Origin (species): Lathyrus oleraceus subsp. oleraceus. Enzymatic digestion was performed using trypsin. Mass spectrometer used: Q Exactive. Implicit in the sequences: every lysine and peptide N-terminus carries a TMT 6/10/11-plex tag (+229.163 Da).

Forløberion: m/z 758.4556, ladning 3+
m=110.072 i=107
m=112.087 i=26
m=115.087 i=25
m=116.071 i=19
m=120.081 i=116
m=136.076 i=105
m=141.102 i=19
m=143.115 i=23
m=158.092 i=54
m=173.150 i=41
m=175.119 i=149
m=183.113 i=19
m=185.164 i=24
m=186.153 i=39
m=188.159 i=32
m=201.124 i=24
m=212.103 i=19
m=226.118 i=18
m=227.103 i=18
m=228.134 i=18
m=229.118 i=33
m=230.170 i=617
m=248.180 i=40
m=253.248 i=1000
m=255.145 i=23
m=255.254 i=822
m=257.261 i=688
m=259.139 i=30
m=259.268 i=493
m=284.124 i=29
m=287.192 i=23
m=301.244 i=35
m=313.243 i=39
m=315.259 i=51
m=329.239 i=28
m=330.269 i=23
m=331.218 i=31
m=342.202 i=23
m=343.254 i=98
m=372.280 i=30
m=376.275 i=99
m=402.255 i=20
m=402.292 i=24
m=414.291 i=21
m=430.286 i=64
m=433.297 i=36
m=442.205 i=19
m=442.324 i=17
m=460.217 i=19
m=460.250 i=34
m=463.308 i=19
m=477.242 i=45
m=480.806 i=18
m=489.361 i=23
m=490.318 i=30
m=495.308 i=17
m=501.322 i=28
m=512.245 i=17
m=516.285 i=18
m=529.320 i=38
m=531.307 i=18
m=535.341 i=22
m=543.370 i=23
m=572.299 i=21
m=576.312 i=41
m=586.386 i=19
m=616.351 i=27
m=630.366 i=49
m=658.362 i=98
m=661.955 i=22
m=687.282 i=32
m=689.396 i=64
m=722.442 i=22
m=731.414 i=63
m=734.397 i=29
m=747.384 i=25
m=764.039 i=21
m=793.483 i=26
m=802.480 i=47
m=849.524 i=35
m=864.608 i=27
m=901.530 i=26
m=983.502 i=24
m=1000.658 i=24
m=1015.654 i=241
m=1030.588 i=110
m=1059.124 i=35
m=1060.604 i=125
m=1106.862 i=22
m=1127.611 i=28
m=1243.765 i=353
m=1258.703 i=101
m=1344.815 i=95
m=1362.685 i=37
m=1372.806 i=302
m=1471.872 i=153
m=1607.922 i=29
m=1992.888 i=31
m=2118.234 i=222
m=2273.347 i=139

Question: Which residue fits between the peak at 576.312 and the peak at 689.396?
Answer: Observed 113.084, residue mass 113.084, matched to leucine or isoleucine (L/I).

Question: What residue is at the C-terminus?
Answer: Arginine, written R.

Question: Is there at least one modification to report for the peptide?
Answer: No reportable modification.

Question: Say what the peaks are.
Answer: 175.119 = y1 +R, 477.242 = y5, 576.312 = y6 +V, 689.396 = y7 +L, 802.480 = y8 +I, 1030.588 = y10 +EV, 1258.703 = y12 +ID, 343.254 = b1 +L, 430.286 = b2 +S, 543.370 = b3 +I, 1015.654 = b5 +KD, 1243.765 = b7 +ID, 1372.806 = b8 +E, 1471.872 = b9 +V, 849.524 = b11^2 +IL, 158.092 = y1-NH3, 259.139 = y2-NH3, 460.217 = y5-NH3, 1127.611 = y11-H2O, 315.259 = a1, 402.292 = a2, 1344.815 = a8, 2273.347 = precursor, 342.202 = internal EVI, 112.087 = imm R-NH3, 230.170 = whole tag

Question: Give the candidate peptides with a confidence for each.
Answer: LSIKDIDEVILVGGSTR
Chance of being right: 99%

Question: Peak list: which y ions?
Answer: y1, y5, y6, y7, y8, y10 and y12.

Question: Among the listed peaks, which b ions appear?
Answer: b1, b2, b3, b5, b7, b8, b9 and b11.

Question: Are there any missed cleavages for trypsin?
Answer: Cleavage was missed after K4, for a total of 1.

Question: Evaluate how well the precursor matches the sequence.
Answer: The computed m/z is 758.4542; the error is therefore +1.8 ppm.